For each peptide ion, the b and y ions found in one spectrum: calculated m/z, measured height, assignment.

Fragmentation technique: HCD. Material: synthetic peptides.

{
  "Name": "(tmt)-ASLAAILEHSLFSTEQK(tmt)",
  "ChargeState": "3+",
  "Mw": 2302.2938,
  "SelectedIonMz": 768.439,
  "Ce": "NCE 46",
  "peak_list": [[301.21, 9, "b1"], [376.28, 16, "y1"], [388.24, 15, "b2"], [501.32, 23, "b3"], [504.33, 12, "y2"], [568.34, 3, "b9(2+)"], [572.36, 57, "b4"], [611.85, 3, "b10(2+)"], [633.38, 6, "y3"], [643.40, 100, "b5"], [734.42, 6, "y4"], [756.48, 46, "b6"], [821.46, 9, "y5"], [869.57, 16, "b7"], [968.53, 5, "y6"], [998.61, 15, "b8"], [1081.61, 2, "y7"], [1168.64, 2, "y8"]]
}

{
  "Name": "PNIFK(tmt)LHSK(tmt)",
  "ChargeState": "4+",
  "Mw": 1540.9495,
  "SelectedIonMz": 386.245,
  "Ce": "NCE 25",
  "peak_list": [[212.10, 18, "b2"], [232.16, 2, "y2(2+)"], [300.69, 15, "y3(2+)"], [325.19, 4, "b3"], [357.23, 4, "y4(2+)"], [357.57, 8, "y5(3+)"], [360.56, 4, "b7(3+)"], [376.28, 14, "y1"], [389.57, 3, "b8(3+)"], [406.60, 29, "y6(3+)"], [415.26, 13, "b5(2+)"], [444.29, 43, "y7(3+)"], [463.31, 58, "y2"], [471.80, 8, "b6(2+)"], [482.31, 100, "y8(3+)"], [535.86, 6, "y5(2+)"], [540.33, 1, "b7(2+)"], [600.37, 14, "y3"], [609.39, 10, "y6(2+)"], [713.45, 4, "y4"], [829.51, 1, "b5"]]
}

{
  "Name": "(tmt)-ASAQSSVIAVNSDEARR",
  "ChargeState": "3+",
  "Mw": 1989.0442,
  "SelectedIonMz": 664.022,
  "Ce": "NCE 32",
  "peak_list": [[175.12, 33, "y1"], [201.63, 33, "y3(2+)"], [266.15, 100, "y4(2+)"], [761.40, 33, "b6"], [845.43, 33, "y16(2+)"], [847.40, 17, "y7"], [860.47, 67, "b7"], [908.47, 33, "b16(2+)"], [973.55, 17, "b8"], [1044.59, 17, "b9"], [1459.76, 17, "b13"]]
}

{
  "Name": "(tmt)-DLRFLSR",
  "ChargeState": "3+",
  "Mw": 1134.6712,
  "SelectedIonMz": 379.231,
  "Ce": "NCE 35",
  "peak_list": [[175.12, 21, "y1"], [262.15, 15, "y2"], [307.69, 14, "b3(2+)"], [339.71, 5, "y5(2+)"], [345.20, 79, "b1"], [375.24, 17, "y3"], [381.23, 5, "b4(2+)"], [396.25, 100, "y6(2+)"], [437.77, 3, "b5(2+)"], [458.28, 10, "b2"], [481.29, 3, "b6(2+)"], [522.30, 37, "y4"]]
}

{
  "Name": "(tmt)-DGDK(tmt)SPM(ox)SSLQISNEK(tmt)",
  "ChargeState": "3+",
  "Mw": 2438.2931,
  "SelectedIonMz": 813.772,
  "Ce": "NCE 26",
  "peak_list": [[345.20, 17, "b1"], [376.28, 33, "y1"], [481.27, 17, "b5(2+)"], [517.25, 50, "b3"], [619.36, 17, "y3"], [690.35, 33, "b9(2+)"], [706.39, 100, "y4"], [746.89, 50, "b10(2+)"], [810.92, 100, "b11(2+)"], [819.48, 50, "y5"], [867.46, 83, "b12(2+)"], [947.54, 33, "y6"], [962.03, 50, "y13(2+)"], [1032.52, 17, "b15(2+)"], [1048.06, 17, "y15(2+)"]]
}

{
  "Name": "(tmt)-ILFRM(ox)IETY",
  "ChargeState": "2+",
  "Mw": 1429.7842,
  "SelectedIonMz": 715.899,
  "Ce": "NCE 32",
  "peak_list": [[182.08, 45, "y1"], [283.13, 72, "y2"], [343.25, 100, "b1"], [380.26, 50, "b4(2+)"], [412.17, 6, "y3"], [453.78, 22, "b5(2+)"], [456.34, 62, "b2"], [510.32, 9, "b6(2+)"], [574.84, 94, "b7(2+)"], [603.41, 31, "b3"], [625.36, 58, "b8(2+)"], [759.51, 11, "b4"], [828.39, 3, "y6"], [975.46, 11, "y7"], [1088.54, 33, "y8"], [1148.67, 11, "b7"]]
}